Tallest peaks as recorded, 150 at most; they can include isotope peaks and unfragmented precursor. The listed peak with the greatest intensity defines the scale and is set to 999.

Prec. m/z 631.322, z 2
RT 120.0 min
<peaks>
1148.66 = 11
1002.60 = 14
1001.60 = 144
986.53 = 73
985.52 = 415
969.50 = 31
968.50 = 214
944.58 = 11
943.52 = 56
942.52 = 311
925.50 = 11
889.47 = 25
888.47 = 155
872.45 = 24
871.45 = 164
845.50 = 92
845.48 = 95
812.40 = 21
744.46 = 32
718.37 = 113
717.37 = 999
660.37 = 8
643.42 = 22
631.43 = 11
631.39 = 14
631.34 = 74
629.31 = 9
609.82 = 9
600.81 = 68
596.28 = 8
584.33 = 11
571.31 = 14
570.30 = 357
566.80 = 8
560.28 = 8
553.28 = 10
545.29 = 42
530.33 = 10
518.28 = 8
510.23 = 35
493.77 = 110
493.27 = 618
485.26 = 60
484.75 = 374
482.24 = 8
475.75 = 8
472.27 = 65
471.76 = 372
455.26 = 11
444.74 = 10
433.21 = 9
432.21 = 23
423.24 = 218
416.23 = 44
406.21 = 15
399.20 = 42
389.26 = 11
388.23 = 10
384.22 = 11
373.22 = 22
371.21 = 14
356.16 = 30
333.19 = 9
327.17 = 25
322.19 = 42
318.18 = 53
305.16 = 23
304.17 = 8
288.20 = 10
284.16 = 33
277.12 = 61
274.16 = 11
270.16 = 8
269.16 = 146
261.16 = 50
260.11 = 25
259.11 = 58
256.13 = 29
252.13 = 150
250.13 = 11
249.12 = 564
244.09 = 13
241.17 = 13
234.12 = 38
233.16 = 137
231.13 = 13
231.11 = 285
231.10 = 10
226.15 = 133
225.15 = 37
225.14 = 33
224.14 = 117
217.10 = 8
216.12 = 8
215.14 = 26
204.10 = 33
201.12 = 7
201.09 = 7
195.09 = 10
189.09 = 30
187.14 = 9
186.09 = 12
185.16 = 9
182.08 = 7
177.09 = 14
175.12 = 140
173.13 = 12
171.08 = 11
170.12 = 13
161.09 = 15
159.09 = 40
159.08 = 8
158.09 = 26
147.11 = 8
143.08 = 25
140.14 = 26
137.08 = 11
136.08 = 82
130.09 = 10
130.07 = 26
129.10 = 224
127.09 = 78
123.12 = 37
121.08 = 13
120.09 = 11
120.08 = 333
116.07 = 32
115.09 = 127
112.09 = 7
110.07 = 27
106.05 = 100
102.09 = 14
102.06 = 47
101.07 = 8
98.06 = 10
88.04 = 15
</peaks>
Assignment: EFPK[Carbamyl]FFTFR [0.90]
Formula: C63H84N14O14
Share of listed intensity explained: 58%
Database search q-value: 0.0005
Neutral mass: 1260.629 Da
Order taken from the database: none
Fragment matches:
717.37: y5
493.27: y7++
249.12: a2
985.52: y7
484.75: y7-NH3++
570.30: y4
120.08: immonium F
423.24: y3
968.50: y7-NH3
871.45: y6-NH3
888.47: y6
269.16: internal-PK[Carbamyl]
175.12: y1
718.37: y5 isotope
493.77: y7++ isotope
986.53: y7 isotope
277.12: b2
485.26: y7-NH3++ isotope
259.11: b2-H2O
102.06: a1
416.23: internal-FPK[Carbamyl]
322.19: y2
969.50: y7-NH3 isotope
356.16: b3-H2O
158.09: y1-NH3
260.11: b2-H2O isotope
889.47: y6 isotope
872.45: y6-NH3 isotope
305.16: y2-NH3
406.21: y3-NH3
571.31: y4 isotope
241.17: internal-PK[Carbamyl]-CO
121.08: immonium F isotope
250.13: a2 isotope
444.74: y6++
553.28: y4-NH3
270.16: internal-PK[Carbamyl] isotope
566.80: y8++
112.09: immonium R-NH3

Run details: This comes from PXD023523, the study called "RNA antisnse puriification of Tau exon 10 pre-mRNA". The sample derives from Homo sapiens. Experimental condition: strain: SH-SY5Y; material: cells; genotype: stably expressing Tau minigene; treatment: GAPDH mRNA probe pull-down (control); extract: RNA antisense purification after UV crosslinking. Digestion of the proteins employed trypsin. MS/MS on Q Exactive HF, fragmentation by HCD.